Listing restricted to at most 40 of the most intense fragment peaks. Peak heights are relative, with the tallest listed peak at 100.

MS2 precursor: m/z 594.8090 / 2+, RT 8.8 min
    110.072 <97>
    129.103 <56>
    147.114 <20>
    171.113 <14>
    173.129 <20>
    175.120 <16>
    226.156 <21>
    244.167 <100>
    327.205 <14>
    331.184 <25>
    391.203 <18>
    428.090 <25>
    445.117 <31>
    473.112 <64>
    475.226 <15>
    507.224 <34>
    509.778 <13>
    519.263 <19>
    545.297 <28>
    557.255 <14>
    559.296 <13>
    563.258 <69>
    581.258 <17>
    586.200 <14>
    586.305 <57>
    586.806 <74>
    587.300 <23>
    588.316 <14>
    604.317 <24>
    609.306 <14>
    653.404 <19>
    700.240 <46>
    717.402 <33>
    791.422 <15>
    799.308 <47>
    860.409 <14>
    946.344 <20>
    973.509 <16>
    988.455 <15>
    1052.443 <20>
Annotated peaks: {"175.120": "y1", "588.316": "y5", "973.509": "y9"}
Ranking:
  NTSQAVGIQDR: fairly confident, 90%
PTMs: none | Molecular formula: C47H81N17O19 | Intensity explained: 4% | Backbone bonds with an ion: 3 of 10 | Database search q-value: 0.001 | Measured neutral mass: 1187.603 Da

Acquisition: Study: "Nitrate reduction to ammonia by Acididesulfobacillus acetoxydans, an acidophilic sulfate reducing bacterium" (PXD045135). Sample: Acididesulfobacillus acetoxydans. Acididesulfobacillus acetoxydans, an acidophilic sulfate reducer, was grown with nitrate or sulfate as electron acceptor to find enzymes of dissimilatory nitrate reduction to ammonium. Comparative proteomics of four biological replicates per condition was performed. Conditions of this sample: strain: DSM 29876; material: cells; medium: anoxic basal medium with glycerol and yeast extract; time: mid-exponential phase; treatment: nitrate as electron acceptor (20 mM nitrate). Protease used: trypsin. Peptides were fragmented with HCD and the spectra were recorded on Orbitrap Exploris 480.